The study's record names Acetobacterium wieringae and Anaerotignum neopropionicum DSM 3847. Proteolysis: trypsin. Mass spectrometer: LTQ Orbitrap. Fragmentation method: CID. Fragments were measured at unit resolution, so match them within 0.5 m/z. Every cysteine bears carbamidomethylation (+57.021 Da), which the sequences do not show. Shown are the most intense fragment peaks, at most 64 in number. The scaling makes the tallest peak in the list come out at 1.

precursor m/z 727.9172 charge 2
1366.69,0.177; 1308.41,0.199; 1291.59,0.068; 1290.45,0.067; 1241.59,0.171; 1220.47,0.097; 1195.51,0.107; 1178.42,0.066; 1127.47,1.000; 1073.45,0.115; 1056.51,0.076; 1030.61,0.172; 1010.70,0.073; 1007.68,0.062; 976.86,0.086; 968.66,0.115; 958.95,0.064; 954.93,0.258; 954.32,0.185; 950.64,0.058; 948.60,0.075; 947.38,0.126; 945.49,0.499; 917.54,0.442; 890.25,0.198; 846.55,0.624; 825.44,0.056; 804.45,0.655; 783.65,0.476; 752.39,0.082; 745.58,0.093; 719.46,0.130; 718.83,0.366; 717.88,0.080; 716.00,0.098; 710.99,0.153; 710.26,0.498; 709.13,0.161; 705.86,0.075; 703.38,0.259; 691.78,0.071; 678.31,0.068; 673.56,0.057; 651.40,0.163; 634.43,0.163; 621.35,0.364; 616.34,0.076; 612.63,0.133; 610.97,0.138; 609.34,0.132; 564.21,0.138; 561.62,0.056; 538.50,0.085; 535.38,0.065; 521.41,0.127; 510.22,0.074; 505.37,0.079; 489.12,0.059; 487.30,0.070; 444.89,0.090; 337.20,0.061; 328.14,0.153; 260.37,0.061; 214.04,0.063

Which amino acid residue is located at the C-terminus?
Lysine [K].

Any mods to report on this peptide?
None.

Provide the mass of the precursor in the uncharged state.
1453.820 Da. Working: subtract the proton mass 1.00728 from the m/z, then multiply by 2.

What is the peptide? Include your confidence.
VNNPILTNTDLLK
P(correct): 0.99
Next best: none in contention

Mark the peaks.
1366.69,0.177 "?"; 1308.41,0.199 "?"; 1291.59,0.068 "b(12)-17"; 1290.45,0.067 "?"; 1241.59,0.171 "y(11)"; 1220.47,0.097 "?"; 1195.51,0.107 "b(11)"; 1178.42,0.066 "?"; 1127.47,1.000 "y(10)"; 1073.45,0.115 "?"; 1056.51,0.076 "?"; 1030.61,0.172 "y(9)"; 1010.70,0.073 "?"; 1007.68,0.062 "?"; 976.86,0.086 "?"; 968.66,0.115 "?"; 958.95,0.064 "?"; 954.93,0.258 "?"; 954.32,0.185 "?"; 950.64,0.058 "?"; 948.60,0.075 "?"; 947.38,0.126 "?"; 945.49,0.499 "?"; 917.54,0.442 "y(8)"; 890.25,0.198 "?"; 846.55,0.624 "?"; 825.44,0.056 "?"; 804.45,0.655 "y(7)"; 783.65,0.476 "?"; 752.39,0.082 "b(7)"; 745.58,0.093 "?"; 719.46,0.130 "?"; 718.83,0.366 "p-18^2+"; 717.88,0.080 "?"; 716.00,0.098 "?"; 710.99,0.153 "?"; 710.26,0.498 "?"; 709.13,0.161 "?"; 705.86,0.075 "?"; 703.38,0.259 "y(6)"; 691.78,0.071 "?"; 678.31,0.068 "y(12)^2+"; 673.56,0.057 "?"; 651.40,0.163 "b(6)"; 634.43,0.163 "b(6)-17"; 621.35,0.364 "y(11)^2+"; 616.34,0.076 "?"; 612.63,0.133 "?"; 610.97,0.138 "?"; 609.34,0.132 "?"; 564.21,0.138 "?"; 561.62,0.056 "?"; 538.50,0.085 "?"; 535.38,0.065 "?"; 521.41,0.127 "?"; 510.22,0.074 "a(5)"; 505.37,0.079 "?"; 489.12,0.059 "?"; 487.30,0.070 "?"; 444.89,0.090 "?"; 337.20,0.061 "?"; 328.14,0.153 "b(3)"; 260.37,0.061 "y(2)"; 214.04,0.063 "b(2)"

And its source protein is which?
Ferredoxin-dependent glutamate synthase 1 (gltB_2, A0A136WEB2, Anaerotignum neopropionicum), residues 563 to 575.